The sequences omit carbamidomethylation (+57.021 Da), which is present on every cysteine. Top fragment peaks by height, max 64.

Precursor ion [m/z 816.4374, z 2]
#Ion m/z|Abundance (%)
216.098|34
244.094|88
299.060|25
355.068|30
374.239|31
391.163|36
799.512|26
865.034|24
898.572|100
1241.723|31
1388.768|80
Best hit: NEFDEVVQALINIK - high
Mods: none
Calculated monoisotopic mass: 1630.8566 Da
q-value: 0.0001
Protein match: Nardilysin (NEZAVI_LOCUS10037, A0A9P0HFX9)
Position in protein: 1022-1035
Organism: Nezara viridula
Precursor neutral mass: 1630.860 Da
Stretches of unproven order: N1-E2, D4-V6, Q8-I11, N12-K14
Fragment assignments: 216.098 = a2, 244.094 = b2, 374.239 = y3, 391.163 = b3, 799.512 = y7, 898.572 = y8, 1241.723 = y11, 1388.768 = y12

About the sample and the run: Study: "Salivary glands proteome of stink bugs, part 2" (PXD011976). The sample under study is from Nezara viridula. Salivary gland proteomes of two phytophagous stink bugs, the invasive brown marmorated stink bug and the native southern green stink bug, were characterised by LC-MS/MS to compare salivary protein functions relevant to plant-insect interactions. This part of the dataset holds the southern green stink bug sample. Conditions of this sample: material: salivary glands; sex and stage: mature female; extract: soluble protein extract, trypsin digest. Digested with trypsin. Data were collected on Q Exactive Plus.